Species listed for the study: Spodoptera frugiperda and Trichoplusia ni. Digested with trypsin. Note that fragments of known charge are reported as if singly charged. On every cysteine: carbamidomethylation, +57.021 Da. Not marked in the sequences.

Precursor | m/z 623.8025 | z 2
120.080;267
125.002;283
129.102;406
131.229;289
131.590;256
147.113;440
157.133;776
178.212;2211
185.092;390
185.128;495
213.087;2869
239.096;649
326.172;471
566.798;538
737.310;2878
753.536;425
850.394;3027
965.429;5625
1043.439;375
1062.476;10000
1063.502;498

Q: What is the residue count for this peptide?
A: Its length is 11 residues.

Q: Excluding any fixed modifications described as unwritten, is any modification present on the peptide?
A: No, none.

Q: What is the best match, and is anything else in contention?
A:
1. LAPDLSNEEMK (prob. 99%)

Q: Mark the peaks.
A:
y1: 147.113
y6: 737.310
y7: 850.394
y8: 965.429
y9: 1062.476
b2: 185.128
y1-H2O: 129.102
a2: 157.133
int(PD-CO): 185.092
int(PD): 213.087
int(PDL): 326.172

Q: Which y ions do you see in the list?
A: y1, y6, y7, y8 and y9.